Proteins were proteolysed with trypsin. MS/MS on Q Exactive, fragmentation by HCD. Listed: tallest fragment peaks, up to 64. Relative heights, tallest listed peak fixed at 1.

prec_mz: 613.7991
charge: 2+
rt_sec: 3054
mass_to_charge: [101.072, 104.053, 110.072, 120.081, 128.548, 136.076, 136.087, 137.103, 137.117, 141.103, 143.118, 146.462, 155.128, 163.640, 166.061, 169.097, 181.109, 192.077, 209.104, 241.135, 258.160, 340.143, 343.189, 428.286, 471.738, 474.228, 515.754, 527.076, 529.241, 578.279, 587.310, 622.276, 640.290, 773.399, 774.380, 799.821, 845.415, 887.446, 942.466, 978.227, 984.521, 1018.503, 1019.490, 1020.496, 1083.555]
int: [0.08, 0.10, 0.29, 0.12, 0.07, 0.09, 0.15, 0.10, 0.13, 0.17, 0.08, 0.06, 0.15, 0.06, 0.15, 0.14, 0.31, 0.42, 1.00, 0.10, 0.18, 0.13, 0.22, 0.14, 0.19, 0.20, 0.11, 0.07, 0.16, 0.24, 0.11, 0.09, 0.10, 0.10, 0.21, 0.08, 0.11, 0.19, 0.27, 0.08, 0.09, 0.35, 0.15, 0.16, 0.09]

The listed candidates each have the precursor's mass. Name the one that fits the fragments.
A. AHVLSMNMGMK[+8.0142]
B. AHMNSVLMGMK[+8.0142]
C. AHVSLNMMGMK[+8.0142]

B, which is AHMNSVLMGMK[+8.0142].

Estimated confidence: near certain, 99%
Peak annotations:
104.053 → immonium M
110.072 → immonium H
137.117 → y1-H2O
155.128 → y1
181.109 → a2
209.104 → b2
340.143 → b3
343.189 → y3
474.228 → y4
578.279 → y10++
587.310 → y5
622.276 → b6-H2O
640.290 → b6
773.399 → y7
887.446 → y8
1018.503 → y9